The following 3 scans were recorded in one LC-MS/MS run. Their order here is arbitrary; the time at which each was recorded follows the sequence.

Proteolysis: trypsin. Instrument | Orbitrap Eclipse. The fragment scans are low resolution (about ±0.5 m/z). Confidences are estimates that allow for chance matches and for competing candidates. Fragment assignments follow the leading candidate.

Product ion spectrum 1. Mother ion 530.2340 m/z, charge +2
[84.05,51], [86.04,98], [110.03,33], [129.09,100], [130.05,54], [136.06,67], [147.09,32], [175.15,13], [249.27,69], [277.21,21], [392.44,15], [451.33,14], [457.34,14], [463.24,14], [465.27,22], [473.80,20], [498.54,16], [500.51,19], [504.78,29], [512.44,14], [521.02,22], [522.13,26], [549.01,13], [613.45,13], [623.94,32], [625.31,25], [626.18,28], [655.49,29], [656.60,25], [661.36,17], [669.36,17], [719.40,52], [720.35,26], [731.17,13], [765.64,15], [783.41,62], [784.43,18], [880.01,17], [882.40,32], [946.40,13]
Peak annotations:
a2	249.27
Y immonium	136.06
y6	783.41
y4	522.13
b2	277.21
y7^2	473.80
y6 M+1	784.43
y5	669.36
y6^2	392.44
y1	175.15
y7	946.40
Candidates, best first:
1) IYNM[Oxidation]EM[Oxidation]AR (confident, 99%)
RT: 13.1 min

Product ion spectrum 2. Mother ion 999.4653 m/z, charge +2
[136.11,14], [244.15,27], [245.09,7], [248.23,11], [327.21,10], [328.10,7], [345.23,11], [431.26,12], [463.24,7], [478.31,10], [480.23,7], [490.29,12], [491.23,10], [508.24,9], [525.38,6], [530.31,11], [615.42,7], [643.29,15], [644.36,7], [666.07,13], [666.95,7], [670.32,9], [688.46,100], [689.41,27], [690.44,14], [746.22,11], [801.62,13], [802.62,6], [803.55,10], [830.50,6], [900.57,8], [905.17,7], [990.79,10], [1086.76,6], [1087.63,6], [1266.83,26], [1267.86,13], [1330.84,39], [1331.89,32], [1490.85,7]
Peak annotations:
y6	688.46
y12	1330.84
y12 M+1	1331.89
b2	244.15
y6 M+1	689.41
Y immonium	136.11
y12^2	666.07
y7	801.62
b4-H2O	490.29
b3	345.23
y13^2	746.22
y2	248.23
precursor-H2O^2	990.79
y4	478.31
b3-H2O	327.21
b4	508.24
y8	900.57
y13	1490.85
a4	480.23
y7 M+1	802.62
y10	1086.76
Candidates, best first:
1) QDTYC[Carbamidomethyl]PM[Oxidation]ADVIPLTETK (confident, 99%)
RT: 67.1 min

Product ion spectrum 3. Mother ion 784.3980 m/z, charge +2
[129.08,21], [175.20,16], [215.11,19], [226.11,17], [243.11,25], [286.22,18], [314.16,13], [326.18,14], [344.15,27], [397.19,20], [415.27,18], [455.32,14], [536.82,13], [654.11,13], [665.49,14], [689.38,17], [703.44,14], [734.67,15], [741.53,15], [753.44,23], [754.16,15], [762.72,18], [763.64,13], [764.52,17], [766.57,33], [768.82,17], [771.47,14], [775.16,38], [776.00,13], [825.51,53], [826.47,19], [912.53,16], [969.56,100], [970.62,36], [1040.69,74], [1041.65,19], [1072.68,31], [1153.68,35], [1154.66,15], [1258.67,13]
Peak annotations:
y9	969.56
y10	1040.69
y7	825.51
precursor-H2O^2	775.16
y9 M+1	970.62
y11	1153.68
b3	344.15
b2	243.11
b4-H2O	397.19
y10 M+1	1041.65
y7 M+1	826.47
a2	215.11
b4	415.27
y8	912.53
y11 M+1	1154.66
b3-H2O	326.18
y4	455.32
Candidates, best first:
1) IETALAGSPC[Carbamidomethyl]LGHNK (confident, 99%)
RT: 30.7 min